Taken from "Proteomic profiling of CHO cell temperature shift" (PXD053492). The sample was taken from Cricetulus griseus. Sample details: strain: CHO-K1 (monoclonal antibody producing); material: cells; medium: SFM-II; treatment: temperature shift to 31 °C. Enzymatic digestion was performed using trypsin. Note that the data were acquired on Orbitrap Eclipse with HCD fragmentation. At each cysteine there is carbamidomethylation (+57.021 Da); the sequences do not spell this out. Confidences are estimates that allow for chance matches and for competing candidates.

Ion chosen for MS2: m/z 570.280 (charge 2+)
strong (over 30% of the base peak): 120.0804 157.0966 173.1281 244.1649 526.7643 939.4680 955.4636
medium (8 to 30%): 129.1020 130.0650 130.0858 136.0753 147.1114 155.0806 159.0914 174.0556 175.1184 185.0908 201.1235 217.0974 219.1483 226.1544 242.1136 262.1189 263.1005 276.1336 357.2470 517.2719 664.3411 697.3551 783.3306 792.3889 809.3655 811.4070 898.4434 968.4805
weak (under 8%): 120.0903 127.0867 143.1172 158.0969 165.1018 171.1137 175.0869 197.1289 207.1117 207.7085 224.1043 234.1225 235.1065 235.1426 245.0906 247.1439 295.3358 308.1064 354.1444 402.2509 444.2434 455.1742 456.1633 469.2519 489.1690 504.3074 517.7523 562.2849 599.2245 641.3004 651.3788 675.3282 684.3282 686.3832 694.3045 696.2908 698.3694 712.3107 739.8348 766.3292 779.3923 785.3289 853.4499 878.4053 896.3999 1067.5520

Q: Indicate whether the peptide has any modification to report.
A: No.

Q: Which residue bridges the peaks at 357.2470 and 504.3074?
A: The interval measures 147.0604 and matches phenylalanine (F), residue mass 147.0684.

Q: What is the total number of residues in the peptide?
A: 10 residues.

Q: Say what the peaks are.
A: 120.0804: immonium F | 127.0867: internal PG-CO | 129.1020: y1-H2O | 130.0858: y1-NH3 | 147.1114: y1 | 155.0806: internal PG | 157.0966: a2 | 185.0908: b2 | 224.1043: b3-H2O | 226.1544: y2-H2O | 242.1136: b3 | 244.1649: y2 | 308.1064: internal CF | 357.2470: y3 | 455.1742: internal CFF | 489.1690: b5 | 504.3074: y4 | 517.7523: y9-H2O^2+ | 526.7643: y9^2+ | 651.3788: y5 | 811.4070: y6 | 896.3999: b8 | 898.4434: y7 | 955.4636: y8

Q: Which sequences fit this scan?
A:
1. SPGSCFFLPK [99%]

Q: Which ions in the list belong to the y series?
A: y1, y2, y3, y4, y5, y6, y7, y8 and y9.

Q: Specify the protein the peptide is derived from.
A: threonine--tRNA ligase (Tars1, G3HIQ0), residues 338 to 347.